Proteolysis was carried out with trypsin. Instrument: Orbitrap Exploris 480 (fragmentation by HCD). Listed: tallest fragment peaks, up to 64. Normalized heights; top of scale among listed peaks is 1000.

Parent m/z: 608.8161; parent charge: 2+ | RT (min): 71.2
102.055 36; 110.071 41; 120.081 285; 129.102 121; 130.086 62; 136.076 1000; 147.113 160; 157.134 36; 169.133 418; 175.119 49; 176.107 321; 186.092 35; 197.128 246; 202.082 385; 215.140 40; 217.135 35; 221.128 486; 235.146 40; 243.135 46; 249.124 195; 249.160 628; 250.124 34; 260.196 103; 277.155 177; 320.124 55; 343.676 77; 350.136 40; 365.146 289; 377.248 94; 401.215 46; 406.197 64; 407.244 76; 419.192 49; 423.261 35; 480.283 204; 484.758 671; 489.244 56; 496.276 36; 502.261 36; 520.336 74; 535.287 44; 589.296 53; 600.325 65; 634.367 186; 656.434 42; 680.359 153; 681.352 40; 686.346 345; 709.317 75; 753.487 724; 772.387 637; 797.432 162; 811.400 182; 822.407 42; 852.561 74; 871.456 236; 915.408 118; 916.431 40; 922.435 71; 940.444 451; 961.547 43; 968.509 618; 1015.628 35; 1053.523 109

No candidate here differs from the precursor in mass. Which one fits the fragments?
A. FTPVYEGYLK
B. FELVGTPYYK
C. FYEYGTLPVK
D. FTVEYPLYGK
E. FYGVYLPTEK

Option A. Matched b and y ions by option: 10 for A, 2 for B, 2 for C, 6 for D and 2 for E.

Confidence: 99%
Fragment ions: {"y1": 147.113, "y2": 260.196, "y3": 423.261, "y4": 480.283, "y6": 772.387, "y7": 871.456, "y8": 968.509, "y8(2+)": 484.758, "y9(2+)": 535.287, "b2": 249.124, "y1-H2O": 129.102, "y1-NH3": 130.086, "a2": 221.128, "internal PV-CO": 169.133, "internal PV": 197.128, "internal YL-CO": 249.160, "internal YL": 277.155, "internal YEG": 350.136, "internal PVYEGY": 709.317, "immonium E": 102.055, "immonium F": 120.081, "immonium Y": 136.076}
Probable second peptide in the scan: HLGVLNYLNDPSTPER [z=3] - y1 175.119, y3 401.215, y4 502.261, y5 589.296, b6 634.367, y6 686.346, b7 797.432